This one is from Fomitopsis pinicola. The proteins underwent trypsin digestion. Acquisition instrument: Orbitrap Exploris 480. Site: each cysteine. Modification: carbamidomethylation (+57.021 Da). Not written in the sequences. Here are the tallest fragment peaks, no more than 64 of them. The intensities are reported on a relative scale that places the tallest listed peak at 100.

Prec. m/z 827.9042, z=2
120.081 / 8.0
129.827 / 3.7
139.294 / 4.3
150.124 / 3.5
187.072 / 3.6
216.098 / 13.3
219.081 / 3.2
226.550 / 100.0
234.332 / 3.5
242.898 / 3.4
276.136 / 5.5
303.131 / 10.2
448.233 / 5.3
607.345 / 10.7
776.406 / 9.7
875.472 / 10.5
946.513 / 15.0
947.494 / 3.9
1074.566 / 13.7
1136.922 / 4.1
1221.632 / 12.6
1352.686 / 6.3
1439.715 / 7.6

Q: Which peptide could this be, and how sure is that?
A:
* SQSMFQAVQTVWSR 99%

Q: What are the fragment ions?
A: 120.081 (Imm-F); 216.098 (b2); 219.081 (int(SM)); 276.136 (int(FQ)); 303.131 (b3); 448.233 (y3); 776.406 (y6); 875.472 (y7); 946.513 (y8); 1074.566 (y9); 1221.632 (y10); 1352.686 (y11); 1439.715 (y12)

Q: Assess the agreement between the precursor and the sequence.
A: The calculated m/z equals 827.9039; accordingly, the error equals +0.3 ppm.

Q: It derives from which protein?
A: Mitochondrial carrier (DAEQUDRAFT_704423, A0A165T0X0, Daedalea quercina), residues 46 to 59; number of other genes with the same peptide: 1.

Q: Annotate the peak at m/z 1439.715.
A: m/z 1439.715, ion y12, the last 12 residues (SMFQAVQTVWSR), charge 1+.

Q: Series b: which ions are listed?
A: b2 and b3.